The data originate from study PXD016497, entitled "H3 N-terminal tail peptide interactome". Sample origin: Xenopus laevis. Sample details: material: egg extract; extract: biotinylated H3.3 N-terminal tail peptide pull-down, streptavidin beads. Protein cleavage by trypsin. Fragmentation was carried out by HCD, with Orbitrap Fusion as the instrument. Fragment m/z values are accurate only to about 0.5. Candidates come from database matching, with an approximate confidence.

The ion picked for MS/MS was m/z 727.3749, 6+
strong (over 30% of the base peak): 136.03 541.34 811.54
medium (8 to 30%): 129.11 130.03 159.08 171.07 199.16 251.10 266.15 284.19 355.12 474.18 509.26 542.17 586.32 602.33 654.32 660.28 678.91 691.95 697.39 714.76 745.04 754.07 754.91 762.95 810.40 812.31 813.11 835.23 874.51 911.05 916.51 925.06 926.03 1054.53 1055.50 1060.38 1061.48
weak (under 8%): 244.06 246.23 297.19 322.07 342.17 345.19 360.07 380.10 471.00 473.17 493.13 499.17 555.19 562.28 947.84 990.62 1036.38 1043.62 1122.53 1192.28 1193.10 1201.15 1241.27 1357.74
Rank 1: LHEDFIWLHDSLIETEEYAGLIIPPAPAKPDFDGPREK (firm, 99%)
Calculated mass: 4358.1899 Da | Source protein: Sorting nexin (snx5.S, A0A1L8G1U3) | Order not shown by the fragments: L1-H2, D4-L8, H9-L12, E14-I23, P25-A26, P27-K29, P30-D33, G34-K38
Annotated peaks:
811.54 y(15)²⁺
136.03 immonium Y
159.08 immonium W
1060.38 y(9)
586.32 y(5)
762.95 y(14)²⁺
697.39 b(11)²⁺ or y(20)³⁺
129.11 y(1)-H2O
1054.53 b(8)
251.10 b(2)
754.07 b(12)²⁺
678.91 y(12)²⁺
810.40 b(13)²⁺
1055.50 b(8) iso1
1061.48 y(9) iso1
380.10 b(3)